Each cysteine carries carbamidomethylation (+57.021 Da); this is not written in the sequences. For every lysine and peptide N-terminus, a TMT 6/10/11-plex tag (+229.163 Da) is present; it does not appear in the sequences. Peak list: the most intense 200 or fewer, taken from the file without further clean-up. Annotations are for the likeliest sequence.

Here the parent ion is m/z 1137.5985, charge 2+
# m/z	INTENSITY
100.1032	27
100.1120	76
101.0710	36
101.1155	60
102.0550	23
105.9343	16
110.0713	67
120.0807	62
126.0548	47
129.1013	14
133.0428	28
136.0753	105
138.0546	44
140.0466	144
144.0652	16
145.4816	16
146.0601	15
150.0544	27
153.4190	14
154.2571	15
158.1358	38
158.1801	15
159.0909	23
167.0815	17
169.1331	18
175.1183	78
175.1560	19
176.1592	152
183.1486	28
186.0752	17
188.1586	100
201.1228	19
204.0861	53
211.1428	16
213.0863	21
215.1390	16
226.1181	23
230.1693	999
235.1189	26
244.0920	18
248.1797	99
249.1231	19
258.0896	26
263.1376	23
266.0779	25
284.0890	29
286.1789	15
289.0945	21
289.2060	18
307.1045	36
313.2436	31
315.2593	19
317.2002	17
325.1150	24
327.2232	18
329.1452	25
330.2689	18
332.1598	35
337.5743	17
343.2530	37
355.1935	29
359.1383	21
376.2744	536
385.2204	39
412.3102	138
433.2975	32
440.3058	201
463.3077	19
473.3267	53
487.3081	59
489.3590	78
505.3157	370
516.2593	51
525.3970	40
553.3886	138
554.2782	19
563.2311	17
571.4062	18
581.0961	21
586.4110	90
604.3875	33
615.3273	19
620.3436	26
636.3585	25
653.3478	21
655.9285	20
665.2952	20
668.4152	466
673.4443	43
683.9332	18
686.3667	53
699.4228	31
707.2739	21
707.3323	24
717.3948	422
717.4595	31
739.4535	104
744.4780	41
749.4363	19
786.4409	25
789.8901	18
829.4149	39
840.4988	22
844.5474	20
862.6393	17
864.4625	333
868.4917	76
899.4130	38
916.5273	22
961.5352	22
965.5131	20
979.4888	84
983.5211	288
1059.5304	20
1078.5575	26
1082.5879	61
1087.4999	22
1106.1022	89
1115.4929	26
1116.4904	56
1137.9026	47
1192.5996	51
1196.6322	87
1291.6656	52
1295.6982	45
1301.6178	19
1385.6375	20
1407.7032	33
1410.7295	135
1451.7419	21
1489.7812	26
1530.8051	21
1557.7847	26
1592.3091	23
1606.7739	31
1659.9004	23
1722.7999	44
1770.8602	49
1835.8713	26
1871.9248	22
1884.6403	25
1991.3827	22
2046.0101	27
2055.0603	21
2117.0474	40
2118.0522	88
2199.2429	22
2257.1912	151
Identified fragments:
- 376.27: y1 +K
- 505.32: y2 +E
- 620.34: y3 +D
- 717.39: y4 +P
- 864.46: y5 +F
- 979.49: y6 +D
- 1078.56: y7 +V
- 1192.60: y8 +N
- 1291.67: y9 +V
- 1606.77: y12 +AED
- 327.22: b1 +P
- 440.31: b2 +L
- 553.39: b3 +L
- 668.42: b4 +D
- 739.45: b5 +A
- 868.49: b6 +E
- 983.52: b7 +D
- 1082.59: b8 +V
- 1196.63: b9 +N
- 1295.70: b10 +V
- 1410.73: b11 +D
- 1557.78: b12 +F
- 487.31: y2-H2O
- 965.51: b7-H2O
- 412.31: a2
- 525.40: a3
- 840.50: a6
- 213.09: internal-PD
- 329.15: internal-DVN
- 102.06: E immonium
- 120.08: F immonium
- 230.17: tag ion
Top hit: PLLDAEDVNVDFPDEK (0.99)
PTMs: only the fixed ones
Mass error: -0.4 ppm
Explained intensity: 55%
Bond coverage: 15 of 15
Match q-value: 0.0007
Protein: Spectrin beta chain (NEMVEDRAFT_v1g165235, A7S1C0)
Protein positions: 218-233
Precursor neutral mass: 2273.182 Da
Order not fixed by the main ion series: none

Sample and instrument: The sample derives from Nematostella vectensis. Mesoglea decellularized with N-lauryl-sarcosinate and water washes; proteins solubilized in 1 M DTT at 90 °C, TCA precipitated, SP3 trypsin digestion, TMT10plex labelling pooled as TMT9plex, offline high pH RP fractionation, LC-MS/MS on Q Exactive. The sample: material: decellularized mesoglea (extracellular matrix). Digest: trypsin. The measurements were made on Q Exactive.